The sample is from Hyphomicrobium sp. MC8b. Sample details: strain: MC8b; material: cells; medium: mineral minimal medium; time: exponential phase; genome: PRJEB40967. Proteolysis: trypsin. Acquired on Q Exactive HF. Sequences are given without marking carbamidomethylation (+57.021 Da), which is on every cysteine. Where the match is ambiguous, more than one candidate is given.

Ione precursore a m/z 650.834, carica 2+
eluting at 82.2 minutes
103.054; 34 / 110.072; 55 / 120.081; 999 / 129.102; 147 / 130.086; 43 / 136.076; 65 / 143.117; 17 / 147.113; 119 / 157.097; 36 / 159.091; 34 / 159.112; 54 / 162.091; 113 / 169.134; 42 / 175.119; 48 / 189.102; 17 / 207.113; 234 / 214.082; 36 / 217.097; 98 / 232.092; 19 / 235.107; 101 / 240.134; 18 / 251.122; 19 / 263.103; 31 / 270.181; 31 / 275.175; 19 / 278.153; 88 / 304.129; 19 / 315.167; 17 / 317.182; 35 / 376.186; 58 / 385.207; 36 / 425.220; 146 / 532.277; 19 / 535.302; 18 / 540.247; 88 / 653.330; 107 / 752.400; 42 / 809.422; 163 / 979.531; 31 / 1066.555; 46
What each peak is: 120.081: F immonium; 129.102: y1-18; 130.086: y1-17; 147.113: y1; 157.097: GV internal; 207.113: a2; 214.082: SSG-18 internal; 217.097: b2-18; 232.092: SSG internal; 235.107: b2; 263.103: DF internal; 270.181: LGV internal; 278.153: y2; 304.129: b3-18; 315.167: SGLG internal; 376.186: LDF internal; 385.207: GVLD internal; 425.220: y3; 540.247: y4; 653.330: y5; 752.400: y6; 809.422: y7; 979.531: y9; 1066.555: y10
Peptide: FSSGLGVLDFMK, probability 99%
Elemental formula: C60H93N13O17S; Calculated monoisotopic mass: 1299.6533 Da; Share of listed intensity explained: 82%; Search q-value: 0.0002; Stretches of unproven order: F1-S2, G4-L5